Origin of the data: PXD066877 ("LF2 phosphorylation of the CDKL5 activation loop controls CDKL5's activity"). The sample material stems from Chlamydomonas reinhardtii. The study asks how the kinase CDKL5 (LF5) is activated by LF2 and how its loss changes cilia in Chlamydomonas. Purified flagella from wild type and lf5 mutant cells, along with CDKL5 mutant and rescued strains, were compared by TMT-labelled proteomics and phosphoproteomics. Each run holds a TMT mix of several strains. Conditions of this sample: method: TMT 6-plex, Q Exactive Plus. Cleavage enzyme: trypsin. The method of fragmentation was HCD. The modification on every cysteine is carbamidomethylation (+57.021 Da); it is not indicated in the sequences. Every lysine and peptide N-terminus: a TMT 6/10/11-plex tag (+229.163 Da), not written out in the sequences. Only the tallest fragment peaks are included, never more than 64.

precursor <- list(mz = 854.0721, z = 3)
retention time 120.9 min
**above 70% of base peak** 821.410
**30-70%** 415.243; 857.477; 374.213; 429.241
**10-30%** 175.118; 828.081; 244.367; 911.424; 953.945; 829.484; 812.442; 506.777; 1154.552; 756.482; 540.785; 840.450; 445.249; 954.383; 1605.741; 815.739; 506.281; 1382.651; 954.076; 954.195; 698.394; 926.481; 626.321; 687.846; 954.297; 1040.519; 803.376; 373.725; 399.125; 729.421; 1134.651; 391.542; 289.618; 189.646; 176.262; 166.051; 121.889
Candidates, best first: {"RSQQQPGS[Phospho]GGGGGGGGGGGGGPVAGAAR": 0.99}
Precursor mass error: +2.1 ppm
Share of listed intensity explained: 60%
Cleavages seen: 12 of 27
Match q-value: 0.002
Protein match: Ion transport domain-containing protein (CHLRE_10g420500v5, A0A2K3D953)
Residues: 1082-1109
Protein's organism: Chlamydomonas reinhardtii
Observed mass: 2559.194 Da
Residues whose order the peaks leave open: R1-Q4, P6-G7, G21-V23, G25-A27
Peak annotations: 175.118 y1, 374.213 y4, 429.241 b5++, 445.249 y5, 506.281 b7++, 540.785 b8-H3PO4++, 626.321 b11-H3PO4++, 698.394 y8, 729.421 b4, 803.376 y23-H3PO4++, 812.442 y10, 821.410 p-H3PO4+++, 829.484 a5, 840.450 b5-NH3, 857.477 b5, 911.424 b21-H3PO4++, 926.481 y12, 1040.519 y14, 1154.552 y16, 1382.651 y20, 1605.741 y23-H3PO4